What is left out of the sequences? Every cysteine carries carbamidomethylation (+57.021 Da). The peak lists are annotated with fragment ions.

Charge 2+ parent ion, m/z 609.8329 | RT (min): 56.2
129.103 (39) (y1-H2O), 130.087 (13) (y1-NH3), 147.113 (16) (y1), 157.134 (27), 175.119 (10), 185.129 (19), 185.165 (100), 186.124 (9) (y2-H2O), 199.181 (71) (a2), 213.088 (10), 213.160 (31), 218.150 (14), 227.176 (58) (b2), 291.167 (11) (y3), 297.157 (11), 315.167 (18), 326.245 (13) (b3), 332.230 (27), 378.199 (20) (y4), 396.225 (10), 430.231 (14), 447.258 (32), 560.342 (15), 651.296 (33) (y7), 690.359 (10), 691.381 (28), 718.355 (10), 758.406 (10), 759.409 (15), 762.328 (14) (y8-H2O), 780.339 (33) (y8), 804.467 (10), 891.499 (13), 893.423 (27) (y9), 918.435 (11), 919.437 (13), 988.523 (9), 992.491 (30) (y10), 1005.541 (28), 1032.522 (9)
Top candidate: IIVIEGTDSSGK (0.99)
Theoretical neutral mass: 1217.6503 Da
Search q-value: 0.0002
From protein: dTMP kinase (tmk, D5RBS9)
Location: 4-15
Observed mass: 1217.651 Da
Likely interfering peptide: VINSIMLDGKK (2+), giving b2 213.16, y3 332.23, y4 447.26, y5 560.34, y6 691.38, y7 804.47, y8 891.50, y9 1005.54

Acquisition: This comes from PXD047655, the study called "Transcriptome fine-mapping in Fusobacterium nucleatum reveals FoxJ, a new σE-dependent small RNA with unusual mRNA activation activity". Organism: Fusobacterium nucleatum subsp. nucleatum ATCC 23726. Sample details: strain: ATCC 23726; material: cells; genome: NZ_CP028109.1. Digestion of the proteins employed trypsin. Instrument: Orbitrap Fusion (fragmentation by HCD).